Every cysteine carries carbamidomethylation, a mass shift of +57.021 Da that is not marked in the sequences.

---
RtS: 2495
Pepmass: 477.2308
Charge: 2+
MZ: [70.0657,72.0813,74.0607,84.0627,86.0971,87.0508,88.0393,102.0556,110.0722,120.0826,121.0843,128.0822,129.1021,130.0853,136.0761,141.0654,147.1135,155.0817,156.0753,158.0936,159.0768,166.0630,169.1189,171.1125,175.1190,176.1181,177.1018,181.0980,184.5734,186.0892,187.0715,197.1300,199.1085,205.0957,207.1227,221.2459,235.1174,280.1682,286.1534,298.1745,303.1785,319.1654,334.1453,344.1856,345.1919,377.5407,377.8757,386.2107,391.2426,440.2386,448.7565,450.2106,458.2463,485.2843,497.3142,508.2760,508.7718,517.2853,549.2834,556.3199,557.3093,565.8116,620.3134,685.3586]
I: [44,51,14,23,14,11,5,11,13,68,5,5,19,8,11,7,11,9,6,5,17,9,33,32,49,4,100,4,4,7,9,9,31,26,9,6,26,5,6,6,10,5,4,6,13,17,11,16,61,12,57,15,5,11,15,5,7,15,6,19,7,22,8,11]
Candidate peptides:
1. GFEAVM[+15.9949]QR, probability 0.99
Modifications: oxidation on M6; Monoisotopic mass: 952.4437 Da; Explained intensity: 37%; Backbone bonds with an ion: 6 of 7; From protein: Protein-export membrane protein SecG (secG, A0A0H2ZQX6); Location: 48-55; Organism: Streptococcus pneumoniae; Stretches of unproven order: G1-F2
Peak annotations:
| m/z | ion |
|---|---|
| 175.1190 | y1 |
| 303.1785 | y2 |
| 450.2106 | y3 |
| 549.2834 | y4 |
| 620.3134 | y5 |
| 205.0957 | b2 |
| 334.1453 | b3 |
| 158.0936 | y1-NH3 |
| 286.1534 | y2-NH3 |
| 485.2843 | y4-CH4SO |
| 556.3199 | y5-CH4SO |
| 685.3586 | y6-CH4SO |
| 177.1018 | a2 |
| 72.0813 | Imm-V |
| 102.0556 | Imm-E |
| 120.0826 | Imm-F |
| 121.0843 | Imm-F isotope |

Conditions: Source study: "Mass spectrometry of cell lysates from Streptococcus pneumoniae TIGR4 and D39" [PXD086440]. Organisms in this study: Streptococcus pneumoniae TIGR4 and Streptococcus pneumoniae D39. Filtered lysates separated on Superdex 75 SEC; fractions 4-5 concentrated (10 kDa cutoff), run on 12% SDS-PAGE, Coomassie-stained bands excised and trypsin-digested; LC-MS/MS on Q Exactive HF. Recorded for this sample: strain: TIGR4; genotype: wild type; material: cell lysate; extract: size-exclusion fractions 4-5, >10 kDa, SDS-PAGE band. The enzyme used for digestion was trypsin. The mass spectrometer was Q Exactive HF.